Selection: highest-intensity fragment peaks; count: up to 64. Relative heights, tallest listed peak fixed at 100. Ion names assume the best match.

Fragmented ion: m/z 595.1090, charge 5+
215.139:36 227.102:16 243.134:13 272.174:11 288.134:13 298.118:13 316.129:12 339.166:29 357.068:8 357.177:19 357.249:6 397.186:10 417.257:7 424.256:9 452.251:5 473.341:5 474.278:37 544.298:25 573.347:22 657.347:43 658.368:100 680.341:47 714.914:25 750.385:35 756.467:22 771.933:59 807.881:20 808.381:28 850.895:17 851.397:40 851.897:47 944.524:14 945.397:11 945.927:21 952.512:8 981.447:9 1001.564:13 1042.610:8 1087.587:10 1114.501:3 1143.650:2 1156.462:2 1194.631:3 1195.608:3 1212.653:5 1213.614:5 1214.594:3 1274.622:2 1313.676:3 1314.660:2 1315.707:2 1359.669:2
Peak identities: y14 2+ 680.341, b12 2+ 657.347, b13 2+ 750.385, b10 2+ 544.298, y7 756.467, y10 1001.564, b10 1087.587, y4 473.341, b12 1313.676, y14 1359.669
Peptide call: PKGPKQQPPEPEWIGDGEGTSPADKVVK, 90%
Modified residues: none
Molecular formula: C132H207N35O43
Monoisotopic mass: 2970.5087 Da
Precursor error: -0.0 ppm
Matched intensity: 23%
Protein: ATP-binding cassette sub-family F member 1 (Abcf1, Q6P542)
Organism: Mus musculus
Probably co-isolated: ELNITAAKEIEVGGGRK, 3+, precursor 595.67. Ions: b2 243.134, b3 357.177, y4 417.257, y5 474.278, y6 573.347, y11 1143.650, b11 1212.653

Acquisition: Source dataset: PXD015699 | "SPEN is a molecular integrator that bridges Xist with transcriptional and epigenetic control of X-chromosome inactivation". The biological material was derived from Mus musculus. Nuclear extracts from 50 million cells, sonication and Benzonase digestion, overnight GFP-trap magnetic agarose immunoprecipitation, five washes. Recorded for this sample: material: nuclear extract; extract: GFP-trap immunoprecipitate. The digestion used trypsin. Spectra from Q Exactive HF-X, fragmentation method HCD.